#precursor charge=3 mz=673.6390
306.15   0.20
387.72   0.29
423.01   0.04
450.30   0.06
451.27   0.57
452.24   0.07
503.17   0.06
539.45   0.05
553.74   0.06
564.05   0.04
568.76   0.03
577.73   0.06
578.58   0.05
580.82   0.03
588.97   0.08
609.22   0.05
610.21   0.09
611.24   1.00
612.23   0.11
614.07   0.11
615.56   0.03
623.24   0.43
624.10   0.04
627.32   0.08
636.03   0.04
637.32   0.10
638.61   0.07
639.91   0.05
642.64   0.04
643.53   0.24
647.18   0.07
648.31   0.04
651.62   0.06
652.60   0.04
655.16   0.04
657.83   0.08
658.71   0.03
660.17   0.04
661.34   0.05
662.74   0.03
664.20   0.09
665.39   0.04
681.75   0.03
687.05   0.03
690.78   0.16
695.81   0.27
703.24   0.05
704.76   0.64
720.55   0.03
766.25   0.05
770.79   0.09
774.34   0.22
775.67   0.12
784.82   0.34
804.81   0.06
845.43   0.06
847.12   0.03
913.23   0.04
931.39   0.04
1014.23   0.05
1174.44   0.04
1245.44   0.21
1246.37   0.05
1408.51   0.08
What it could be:
* SWHPEEFTC[Carbamidomethyl]AYC[Carbamidomethyl]K[TMTpro] (99%)
Modifications: carbamidomethylation on C9, carbamidomethylation on C12 and a TMTpro tag on K13 | Precursor error: -1.8 ppm | Share of listed intensity explained: 71% | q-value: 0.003 | From protein: LIM domain-binding protein 3 (LDB3, O75112) | Residues: 569-581 | Organism: Homo sapiens | Order not fixed by the main ion series: S1-H3, P4-E5
Peak assignments: 451.27 (y(1) +K[TMTpro]), 611.24 (y(2) +C[Carbamidomethyl]), 306.15 (y(2)²⁺), 774.34 (y(3) +Y), 387.72 (y(3)²⁺), 845.43 (y(4) +A), 503.17 (y(5)²⁺ +C[Carbamidomethyl]), 553.74 (y(6)²⁺ +T), 627.32 (y(7)²⁺ +F), 804.81 (y(10)²⁺ +PEE), 637.32 (b(5)), 766.25 (b(6) +E), 913.23 (b(7) +F), 1174.44 (b(9) +TC[Carbamidomethyl]), 1245.44 (b(10) +A), 623.24 (b(10)²⁺), 1408.51 (b(11) +Y), 704.76 (b(11)²⁺), 784.82 (b(12)²⁺ +C[Carbamidomethyl]), 614.07 (b(10)-H2O²⁺), 695.81 (b(11)-H2O²⁺), 775.67 (b(12)-H2O²⁺), 609.22 (a(5)), 452.24 (y(1) M+1), 612.23 (y(2) M+1), 1246.37 (b(10) M+1)

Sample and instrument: Sampled organism(s): Homo sapiens. The peptides result from digestion with trypsin. Fragmentation was carried out by CID, with Orbitrap Fusion Lumos as the instrument. The fragment scans are low resolution (about ±0.5 m/z).